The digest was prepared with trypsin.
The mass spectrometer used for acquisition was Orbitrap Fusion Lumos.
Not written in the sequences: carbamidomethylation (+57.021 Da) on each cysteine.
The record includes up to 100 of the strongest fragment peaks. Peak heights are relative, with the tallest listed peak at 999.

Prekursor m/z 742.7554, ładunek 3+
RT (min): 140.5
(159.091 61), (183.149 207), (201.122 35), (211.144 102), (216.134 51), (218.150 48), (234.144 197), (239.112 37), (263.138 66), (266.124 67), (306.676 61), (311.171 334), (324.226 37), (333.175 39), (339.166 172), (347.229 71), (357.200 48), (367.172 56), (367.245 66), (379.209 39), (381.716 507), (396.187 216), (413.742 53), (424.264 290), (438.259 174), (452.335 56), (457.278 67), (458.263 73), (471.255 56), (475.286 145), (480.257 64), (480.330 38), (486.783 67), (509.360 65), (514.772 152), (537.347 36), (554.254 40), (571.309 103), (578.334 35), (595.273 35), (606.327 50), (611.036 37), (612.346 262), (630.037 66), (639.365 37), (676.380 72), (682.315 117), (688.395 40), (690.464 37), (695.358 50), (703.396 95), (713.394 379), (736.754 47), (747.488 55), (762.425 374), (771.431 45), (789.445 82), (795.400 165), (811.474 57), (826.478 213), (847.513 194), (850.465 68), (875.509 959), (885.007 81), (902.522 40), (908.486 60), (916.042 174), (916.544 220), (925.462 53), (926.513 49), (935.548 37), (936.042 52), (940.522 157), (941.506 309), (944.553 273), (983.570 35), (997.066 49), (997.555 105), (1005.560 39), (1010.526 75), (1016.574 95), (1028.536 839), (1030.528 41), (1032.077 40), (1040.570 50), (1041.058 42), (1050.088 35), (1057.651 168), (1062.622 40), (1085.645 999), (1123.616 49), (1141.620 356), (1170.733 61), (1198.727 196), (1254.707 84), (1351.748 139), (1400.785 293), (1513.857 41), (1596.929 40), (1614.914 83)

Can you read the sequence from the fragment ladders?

With m/z 742.7554 and charge 3+, the precursor has a neutral mass of 2225.244 Da.

The y ions, taken from the C-terminus, build up from water plus a proton (19.018):
y2 234.144: +215.126 = a gap that may be K + S (this step gives no order)
y3 347.229: +113.085 = L/I
y4 475.286: +128.057 = Q
y5 612.346: +137.060 = H
y6 713.394: +101.048 = T
y7 826.478: +113.084 = L/I
y8 941.506: +115.028 = D
y9 1028.536: +87.030 = S
y10 1141.620: +113.084 = L/I
y11 1254.707: +113.087 = L/I
y12 1351.748: +97.041 = P
Between the last y ion and the whole peptide (MH+): 874.50 = a gap (residues unknown)

b series read N-terminus first; origin at a proton (1.007):
b 339.166: +338.159 = a gap (residues unknown)
b 396.187: +57.021 = G
b 606.327: +210.140 = a gap that may be L/I + P (this step gives no order)
b 762.425: +156.098 = R
b 875.509: +113.084 = L/I
b 1085.645: +210.136 = a gap that may be L/I + P (this step gives no order)
b 1198.727: +113.082 = L/I
b 1400.785: +202.058 = a gap that may be A + M, or D + S (this step gives no order)
b 1614.914: +214.129 = a gap that may be L/I + T (this step gives no order)

Sequence with mass gaps: (338.159 Da)G(210.140 Da)RLPLLSDLTHQL(215.126 Da). Read L as L or I.

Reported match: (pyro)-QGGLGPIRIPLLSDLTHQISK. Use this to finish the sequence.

338.159: (pyro)-QGGL, 338.159 by calculation
210.140: PI, 210.137 by calculation
215.126: SK, 215.127 by calculation
Total: 2225.253 Da calculated, 2225.244 Da from the precursor.

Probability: 99%
Identified fragments:
* 234.144 = y_2
* 347.229 = y_3
* 475.286 = y_4
* 612.346 = y_5
* 306.676 = y_5^2+
* 713.394 = y_6
* 357.200 = y_6^2+
* 826.478 = y_7
* 413.742 = y_7^2+
* 941.506 = y_8
* 471.255 = y_8^2+
* 1028.536 = y_9
* 514.772 = y_9^2+
* 1141.620 = y_10
* 571.309 = y_10^2+
* 1254.707 = y_11
* 1351.748 = y_12
* 676.380 = y_12^2+
* 916.042 = y_16^2+
* 944.553 = y_17^2+
* 339.166 = b_4
* 396.187 = b_5
* 606.327 = b_7
* 762.425 = b_8
* 381.716 = b_8^2+
* 875.509 = b_9
* 438.259 = b_9^2+
* 486.783 = b_10^2+
* 1085.645 = b_11
* 1198.727 = b_12
* 1400.785 = b_14
* 1614.914 = b_16
* 940.522 = b_18^2+
* 997.066 = b_19^2+
* 1040.570 = b_20^2+
* 216.134 = y_2-H2O
* 457.278 = y_4-H2O
* 458.263 = y_4-NH3
* 1010.526 = y_9-H2O
* 1123.616 = y_10-H2O
* 935.548 = y_17-H2O^2+
* 936.042 = y_17-NH3^2+
* 311.171 = a_4
* 847.513 = a_9
* 1057.651 = a_11
* 1170.733 = a_12
* 736.754 = p-H2O^3+
* 183.149 = internal-PI-CO
* 201.122 = internal-LS
* 211.144 = internal-PI
* 239.112 = internal-TH
* 266.124 = internal-HQ
* 324.226 = internal-IPL
* 367.172 = internal-THQ
* 367.245 = internal-PIR
* 379.209 = internal-HQI
* 424.264 = internal-GPIR
* 480.257 = internal-LTHQ
* 480.330 = internal-PIRI
* 690.464 = internal-PIRIPL
* 916.544 = y_16^2+ isotope